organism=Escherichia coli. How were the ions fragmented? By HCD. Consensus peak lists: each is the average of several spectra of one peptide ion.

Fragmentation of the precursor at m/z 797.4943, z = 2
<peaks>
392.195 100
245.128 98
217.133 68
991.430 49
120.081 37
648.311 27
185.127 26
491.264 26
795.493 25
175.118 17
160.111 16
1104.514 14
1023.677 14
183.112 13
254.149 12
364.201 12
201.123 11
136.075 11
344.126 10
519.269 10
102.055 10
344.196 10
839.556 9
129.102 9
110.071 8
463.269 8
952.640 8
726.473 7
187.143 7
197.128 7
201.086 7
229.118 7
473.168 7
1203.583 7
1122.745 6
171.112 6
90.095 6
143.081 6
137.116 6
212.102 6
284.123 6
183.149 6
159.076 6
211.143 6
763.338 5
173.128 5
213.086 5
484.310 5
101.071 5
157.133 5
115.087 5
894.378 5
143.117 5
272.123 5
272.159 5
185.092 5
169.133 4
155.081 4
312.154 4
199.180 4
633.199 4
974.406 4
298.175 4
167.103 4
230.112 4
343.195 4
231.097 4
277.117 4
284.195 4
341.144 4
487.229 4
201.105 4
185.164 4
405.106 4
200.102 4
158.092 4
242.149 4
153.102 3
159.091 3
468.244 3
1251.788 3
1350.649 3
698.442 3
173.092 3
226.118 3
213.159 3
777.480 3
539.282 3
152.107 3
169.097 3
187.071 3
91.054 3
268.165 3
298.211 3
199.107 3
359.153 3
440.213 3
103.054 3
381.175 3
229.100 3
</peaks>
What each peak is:
| m/z | ion |
|---|---|
| 102.055 | imm. E |
| 173.128 | a2+ |
| 183.112 | b2-H2O+ |
| 185.127 | y1+ |
| 201.123 | b2+ |
| 254.149 | b3-H2O+ |
| 272.159 | b3+ |
| 298.211 | y2+ |
| 343.195 | b4+ |
| 726.473 | y6+ |
| 839.556 | y7+ |
| 952.640 | y8+ |
| 1023.677 | y9+ |
| 1122.745 | y10+ |
| 1251.788 | y11+ |
Candidate sequences:
1) LSAAEVALITTLLLR(+10.01): 90%
Modifications: a heavy SILAC label on R15 | Formula: C66[13C]6H130N14[15N]4O21 | Monoisotopic mass: 1592.9741 Da | Order taken from the database: L1-S2, T10-L13